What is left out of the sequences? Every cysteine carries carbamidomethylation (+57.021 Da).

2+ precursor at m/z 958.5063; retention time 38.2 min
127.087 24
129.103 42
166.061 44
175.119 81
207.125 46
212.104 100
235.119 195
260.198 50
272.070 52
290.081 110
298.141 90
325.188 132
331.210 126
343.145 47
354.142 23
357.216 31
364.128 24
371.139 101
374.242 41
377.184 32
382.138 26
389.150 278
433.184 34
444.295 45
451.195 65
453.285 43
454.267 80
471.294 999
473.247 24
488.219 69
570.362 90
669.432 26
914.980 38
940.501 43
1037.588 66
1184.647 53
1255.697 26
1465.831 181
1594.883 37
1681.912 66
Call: PHSEPLAFPARPGGAGNIK
Estimated confidence: 90%
Modified residues: none
Chemical formula: C86H134N26O24
Monoisotopic mass: 1915.0064 Da
Share of listed intensity explained: 29%
Protein match: Heat shock protein beta-7 (HSPB7, Q9UBY9)
Protein's organism: Homo sapiens
Neutral mass: 1914.998 Da
Order not shown by the fragments: P1-H2, P5-L6, P9-G16, I18-K19
Ions assigned:
m/z 129.103: y1-H2O
m/z 207.125: a2
m/z 212.104: int. PGG
m/z 235.119: b2
m/z 260.198: y2
m/z 354.142: int. HSE
m/z 357.216: y3-NH3
m/z 374.242: y3
m/z 433.184: b4-H2O
m/z 451.195: b4
m/z 1037.588: y11
m/z 1184.647: y12
m/z 1255.697: y13
m/z 1465.831: y15
m/z 1594.883: y16
m/z 1681.912: y17

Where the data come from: Origin (species): Homo sapiens. Proteins were proteolysed with trypsin. Precursor fragmentation: HCD.